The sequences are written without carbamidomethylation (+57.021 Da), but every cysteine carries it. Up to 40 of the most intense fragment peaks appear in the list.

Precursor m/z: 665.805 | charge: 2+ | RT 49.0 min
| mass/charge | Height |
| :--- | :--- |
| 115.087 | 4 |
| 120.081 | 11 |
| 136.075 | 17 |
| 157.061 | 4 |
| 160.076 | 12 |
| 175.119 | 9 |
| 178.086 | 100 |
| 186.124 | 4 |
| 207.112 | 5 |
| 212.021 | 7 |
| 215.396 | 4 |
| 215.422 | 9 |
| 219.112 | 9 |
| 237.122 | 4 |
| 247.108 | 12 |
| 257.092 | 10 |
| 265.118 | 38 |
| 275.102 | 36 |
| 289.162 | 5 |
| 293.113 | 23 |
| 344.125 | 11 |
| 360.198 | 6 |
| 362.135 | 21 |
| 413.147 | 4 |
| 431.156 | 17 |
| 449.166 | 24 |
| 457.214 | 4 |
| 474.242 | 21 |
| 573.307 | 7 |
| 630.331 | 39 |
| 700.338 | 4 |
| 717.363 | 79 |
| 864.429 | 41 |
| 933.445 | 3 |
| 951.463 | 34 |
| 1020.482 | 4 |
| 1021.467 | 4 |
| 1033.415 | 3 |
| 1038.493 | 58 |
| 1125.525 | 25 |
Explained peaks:
mz,ion
175.119,y1
289.162,y2
360.198,y3
474.242,y4
573.307,y5
630.331,y6
717.363,y7
864.429,y8
951.463,y9
1038.493,y10
1125.525,y11
293.113,b2
457.214,y4-NH3
700.338,y7-NH3
933.445,y9-H2O
1020.482,y10-H2O
1021.467,y10-NH3
275.102,b2-H2O
362.135,b3-H2O
449.166,b4-H2O
178.086,a1
265.118,a2
120.081,F immonium
136.075,Y immonium
Plausible peptides:
1) [Acetyl]-YSSSFSGVNANR (probable, 85%)
Theoretical neutral mass: 1329.5949 Da; Matched intensity: 84%; Taxon: Saccharomyces cerevisiae; Measured neutral mass: 1329.595 Da; Order not shown by the fragments: none

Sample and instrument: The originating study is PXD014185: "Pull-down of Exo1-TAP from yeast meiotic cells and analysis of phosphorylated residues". Sampled organism(s): Saccharomyces cerevisiae. The peptides result from digestion with trypsin. Fragmentation: HCD; instrument: Q Exactive HF-X.